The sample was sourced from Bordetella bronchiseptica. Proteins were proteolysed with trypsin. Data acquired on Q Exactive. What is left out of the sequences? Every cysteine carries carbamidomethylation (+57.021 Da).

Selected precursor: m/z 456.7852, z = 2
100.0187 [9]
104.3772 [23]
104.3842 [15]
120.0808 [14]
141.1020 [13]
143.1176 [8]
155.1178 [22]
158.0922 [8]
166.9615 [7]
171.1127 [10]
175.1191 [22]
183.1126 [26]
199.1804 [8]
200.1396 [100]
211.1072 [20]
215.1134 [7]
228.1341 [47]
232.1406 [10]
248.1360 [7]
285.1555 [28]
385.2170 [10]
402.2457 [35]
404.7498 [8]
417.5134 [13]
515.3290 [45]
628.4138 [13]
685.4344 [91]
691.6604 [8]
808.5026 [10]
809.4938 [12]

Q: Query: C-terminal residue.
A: Residue: arginine (R).

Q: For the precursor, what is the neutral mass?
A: Take the m/z, subtract 1.00728, multiply what remains by 2, and you get 911.556 Da.

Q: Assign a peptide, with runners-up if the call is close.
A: NLGIIGLGR
Reliability: almost certain, 99%
Alternative assignments: n/a

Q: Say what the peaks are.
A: LG-28 internal at 143.1176; y1-17 at 158.0922; LG internal at 171.1127; y1 at 175.1191; a2 at 200.1396; b2-17 at 211.1072; y2-17 at 215.1134; b2 at 228.1341; y2 at 232.1406; b3 at 285.1555; y4-17 at 385.2170; y4 at 402.2457; y5 at 515.3290; y6 at 628.4138; y7 at 685.4344

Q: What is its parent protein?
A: 4-phosphoerythronate dehydrogenase (pdxB_5, A0ABR4RCS5), residues 151 to 159.